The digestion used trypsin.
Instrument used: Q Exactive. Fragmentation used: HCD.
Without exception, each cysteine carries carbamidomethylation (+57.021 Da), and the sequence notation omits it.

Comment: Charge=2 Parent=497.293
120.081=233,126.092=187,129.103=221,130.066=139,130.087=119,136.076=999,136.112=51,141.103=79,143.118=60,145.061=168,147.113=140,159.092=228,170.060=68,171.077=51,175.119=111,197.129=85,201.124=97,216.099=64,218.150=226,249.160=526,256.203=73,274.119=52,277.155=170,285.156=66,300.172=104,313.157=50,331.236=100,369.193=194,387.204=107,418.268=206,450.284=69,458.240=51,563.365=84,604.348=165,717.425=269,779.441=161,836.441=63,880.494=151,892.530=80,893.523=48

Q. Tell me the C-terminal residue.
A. Lysine, i.e. K.

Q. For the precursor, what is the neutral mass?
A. Neutral mass: 992.571 Da; formula: (m/z − 1.00728) × 2.

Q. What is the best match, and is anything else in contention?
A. IYLWSIAK - 0.99

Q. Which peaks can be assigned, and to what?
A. 147.11: y1 | 218.15: y2 | 331.24: y3 | 418.27: y4 | 604.35: y5 | 717.43: y6 | 880.49: y7 | 277.16: b2 | 129.10: y1-H2O | 130.09: y1-NH3 | 201.12: y2-NH3 | 249.16: a2 | 274.12: int(WS) | 300.17: int(LW) | 369.19: int(LWS-H2O) | 387.20: int(LWS) | 458.24: int(WSIA) | 136.08: imm. Y | 159.09: imm. W

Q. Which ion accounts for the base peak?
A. For m/z 136.076, the assignment is imm. Y: the immonium ion of tyrosine.

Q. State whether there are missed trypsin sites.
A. It has none.

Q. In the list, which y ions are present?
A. y1, y2, y3, y4, y5, y6 and y7.

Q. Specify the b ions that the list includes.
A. b2.